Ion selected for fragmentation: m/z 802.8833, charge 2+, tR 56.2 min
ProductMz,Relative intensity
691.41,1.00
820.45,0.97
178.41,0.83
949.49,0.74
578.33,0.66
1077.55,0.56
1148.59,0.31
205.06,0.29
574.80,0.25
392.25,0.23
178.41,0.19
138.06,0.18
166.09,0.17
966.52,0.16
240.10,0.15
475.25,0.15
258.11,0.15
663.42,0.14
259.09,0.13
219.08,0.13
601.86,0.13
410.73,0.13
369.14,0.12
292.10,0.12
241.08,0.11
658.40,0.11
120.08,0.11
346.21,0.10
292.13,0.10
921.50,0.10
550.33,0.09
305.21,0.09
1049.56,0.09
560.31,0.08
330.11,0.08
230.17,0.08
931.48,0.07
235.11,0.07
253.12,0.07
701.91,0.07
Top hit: (+304.21)-SWIEEQAM(+15.99)GSF 99%
Modifications: a TMTpro tag on the N-terminus and oxidation on M8; Elemental formula: C65[13C]7H106N14[15N]2O23S; Theoretical neutral mass: 1603.7513 Da; Intensity explained: 72%; Taxon: Homo sapiens; Precursor neutral mass: 1603.752 Da; Specificity: one end was not made by the enzyme
Ion assignments: [(120.08, "immonium F"), (166.09, "y_1"), (205.06, "int. M(+15.99)G"), (219.08, "int. AM(+15.99)"), (235.11, "y_2-H2O"), (240.10, "int. EQ-H2O"), (241.08, "int. EE-H2O"), (253.12, "y_2"), (258.11, "int. EQ"), (259.09, "int. EE"), (292.10, "int. M(+15.99)GS"), (292.13, "y_3-H2O"), (305.21, "whole tag"), (392.25, "b_1"), (550.33, "a_2"), (560.31, "b_2-H2O"), (578.33, "b_2"), (663.42, "a_3"), (691.41, "b_3"), (820.45, "b_4"), (921.50, "a_5"), (931.48, "b_5-H2O"), (949.49, "b_5"), (1049.56, "a_6"), (1077.55, "b_6"), (1148.59, "b_7")]

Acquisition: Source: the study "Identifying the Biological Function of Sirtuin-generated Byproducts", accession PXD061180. Taxon: Homo sapiens. Recorded for this sample: strain: HCT116; material: cell lysate; extract: soluble fraction after 48-58 °C heat gradient; multiplexed treatments: water control, O-acetyl-ADP-ribose, ADP-ribose, nicotinamide, NAD, AMP (1 mM each). The proteins had been digested by trypsin. MS/MS on Orbitrap Fusion Lumos, fragmentation by HCD.